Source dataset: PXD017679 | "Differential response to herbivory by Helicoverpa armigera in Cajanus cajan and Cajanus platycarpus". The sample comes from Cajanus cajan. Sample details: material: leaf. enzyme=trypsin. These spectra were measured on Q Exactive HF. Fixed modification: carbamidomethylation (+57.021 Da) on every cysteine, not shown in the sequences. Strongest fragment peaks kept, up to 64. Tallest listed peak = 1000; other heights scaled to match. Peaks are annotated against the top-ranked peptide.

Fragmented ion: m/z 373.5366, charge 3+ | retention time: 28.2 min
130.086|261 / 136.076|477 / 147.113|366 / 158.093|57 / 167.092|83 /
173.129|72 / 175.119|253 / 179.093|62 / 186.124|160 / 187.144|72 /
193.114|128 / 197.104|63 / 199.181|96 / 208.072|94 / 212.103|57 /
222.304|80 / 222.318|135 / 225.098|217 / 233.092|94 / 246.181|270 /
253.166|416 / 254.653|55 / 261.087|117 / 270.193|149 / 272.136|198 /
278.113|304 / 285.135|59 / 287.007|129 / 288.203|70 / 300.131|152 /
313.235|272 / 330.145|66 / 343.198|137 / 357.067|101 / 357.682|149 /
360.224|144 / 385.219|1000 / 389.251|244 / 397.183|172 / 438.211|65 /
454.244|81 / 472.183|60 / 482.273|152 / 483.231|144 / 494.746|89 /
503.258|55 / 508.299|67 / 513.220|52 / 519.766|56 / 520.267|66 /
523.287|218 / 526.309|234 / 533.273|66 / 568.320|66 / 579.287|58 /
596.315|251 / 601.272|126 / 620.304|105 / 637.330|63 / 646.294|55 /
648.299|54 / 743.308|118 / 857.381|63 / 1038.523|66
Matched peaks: 147.113 y1+ +K | 246.181 y2+ +V | 360.224 y3+ +N | 523.287 y4+ +Y | 637.330 y5+ +N | 503.258 y8++ +RDP | 270.193 b2+ +IR | 385.219 b3+ +D | 193.114 b3++ | 482.273 b4+ +P | 596.315 b5+ +N | 130.086 y1-NH3+ | 343.198 y3-NH3+ | 620.304 y5-NH3+ | 494.746 y8-NH3++ | 253.166 b2-NH3+ | 579.287 b5-NH3+ | 568.320 a5+ | 212.103 int(PN) | 272.136 int(RD) | 278.113 int(NY) | 483.231 int(RDPN) | 136.076 Y immonium
Candidate: IRDPNYNVK
Match confidence: 99%
Alternative assignments: none
Molecular formula: C49H79N15O15; Monoisotopic mass: 1117.5880 Da; Precursor mass error: -0.0 ppm; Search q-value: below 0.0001; From protein: phosphoenolpyruvate carboxylase (KK1_014855, A0A151SX88); Protein's organism: Cajanus cajan; Observed mass: 1117.588 Da; Residues the ladder does not order: none